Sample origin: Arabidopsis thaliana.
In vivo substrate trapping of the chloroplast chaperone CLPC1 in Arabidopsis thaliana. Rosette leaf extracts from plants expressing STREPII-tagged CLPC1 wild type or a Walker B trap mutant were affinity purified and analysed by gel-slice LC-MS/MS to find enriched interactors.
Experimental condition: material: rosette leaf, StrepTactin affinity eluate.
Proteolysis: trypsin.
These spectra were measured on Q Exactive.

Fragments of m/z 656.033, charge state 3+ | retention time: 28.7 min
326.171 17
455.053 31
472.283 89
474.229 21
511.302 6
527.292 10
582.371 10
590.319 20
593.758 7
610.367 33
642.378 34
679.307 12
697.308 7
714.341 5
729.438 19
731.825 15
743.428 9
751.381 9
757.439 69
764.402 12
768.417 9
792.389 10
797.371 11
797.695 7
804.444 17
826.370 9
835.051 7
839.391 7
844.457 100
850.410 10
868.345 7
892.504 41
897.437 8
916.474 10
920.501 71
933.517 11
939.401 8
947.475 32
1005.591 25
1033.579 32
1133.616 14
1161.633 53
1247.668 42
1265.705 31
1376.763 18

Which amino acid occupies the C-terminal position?
It is phenylalanine (F).

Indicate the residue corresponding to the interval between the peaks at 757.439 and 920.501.
Difference 163.062, in line with tyrosine (Y) (residue mass 163.063).

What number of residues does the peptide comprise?
17 residues in total.

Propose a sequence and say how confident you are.
LRPGSVFYLQSKPVDIF
ID confidence: 99%

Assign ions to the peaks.
b5 511.30, a6 582.37, y5 590.32, b6 610.37, a7 729.44, b7 757.44, b15^2+ 844.46, b16-NH3^2+ 892.50, y8-NH3 916.47, b8 920.50, y8 933.52, a9 1005.59, b9 1033.58, b10 1161.63, b12 1376.76

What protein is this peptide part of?
Vicilin-like seed storage protein At4g36700 (At4g36700, F4JQG6), residues 133 to 149 (not unique: other genes encoding it, 3).

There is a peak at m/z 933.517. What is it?
Ion y8 is the peak at m/z 933.517: the last 8 residues (QSKPVDIF), charge 1+.

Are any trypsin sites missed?
Missed cleavages: none.